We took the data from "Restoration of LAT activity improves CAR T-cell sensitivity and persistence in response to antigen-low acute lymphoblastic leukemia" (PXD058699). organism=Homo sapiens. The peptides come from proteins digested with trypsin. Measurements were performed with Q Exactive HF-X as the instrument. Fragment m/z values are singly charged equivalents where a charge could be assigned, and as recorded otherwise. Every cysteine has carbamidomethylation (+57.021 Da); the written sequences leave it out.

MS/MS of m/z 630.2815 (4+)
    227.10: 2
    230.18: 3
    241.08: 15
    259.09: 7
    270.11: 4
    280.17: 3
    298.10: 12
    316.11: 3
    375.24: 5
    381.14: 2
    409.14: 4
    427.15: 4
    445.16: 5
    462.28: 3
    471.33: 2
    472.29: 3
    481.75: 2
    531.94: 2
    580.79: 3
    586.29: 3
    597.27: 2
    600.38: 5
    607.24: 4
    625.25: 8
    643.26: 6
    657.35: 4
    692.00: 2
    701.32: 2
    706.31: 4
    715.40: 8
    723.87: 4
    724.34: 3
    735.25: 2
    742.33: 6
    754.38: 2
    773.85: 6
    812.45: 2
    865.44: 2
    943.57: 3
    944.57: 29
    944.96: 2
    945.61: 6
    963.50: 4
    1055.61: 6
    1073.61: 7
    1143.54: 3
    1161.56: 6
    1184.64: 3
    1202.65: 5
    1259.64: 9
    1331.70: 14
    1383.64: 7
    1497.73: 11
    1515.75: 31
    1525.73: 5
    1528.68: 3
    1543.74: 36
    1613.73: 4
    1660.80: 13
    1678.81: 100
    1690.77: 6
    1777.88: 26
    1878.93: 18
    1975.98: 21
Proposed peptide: EGEEPTVYS[Phospho]DEEEPK[Label:2H(4)]DESAR[Label:13C(6)]K[Label:2H(4)], probability 95%
Formula: C94[13C]6H147[2H]8N26O47P
Calculated mass: 2517.0979 Da
Precursor mass error: -0.4 ppm
Matched intensity: 67%
Bond coverage: 13 of 20
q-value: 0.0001
Protein match: Membrane-associated progesterone receptor component 1 (PGRMC1, O00264)
Species: Homo sapiens
Precursor neutral mass: 2517.097 Da
Order not shown by the fragments: E1-E3, P5-T6, P14-K15, S18-K21
Peak assignments: 471.33 [y4]; 600.38 [y5]; 715.40 [y6]; 944.57 [y8]; 1073.61 [y9]; 1202.65 [y10]; 1331.70 [y11]; 723.87 [y12++]; 1613.73 [y13]; 692.00 [y17+++]; 316.11 [b3]; 445.16 [b4]; 643.26 [b6]; 742.33 [b7]; 1055.61 [y9-H2O]; 1184.64 [y10-H2O]; 657.35 [y11-H2O++]; 1515.75 [y13-H3PO4]; 1678.81 [y14-H3PO4]; 1777.88 [y15-H3PO4]; 1878.93 [y16-H3PO4]; 1975.98 [y17-H3PO4]; 298.10 [b3-H2O]; 427.15 [b4-H2O]; 625.25 [b6-H2O]; 227.10 [int EP]; 230.18 [int PK[Label:2H(4)]]; 241.08 [int EE-H2O]; 259.09 [int EE]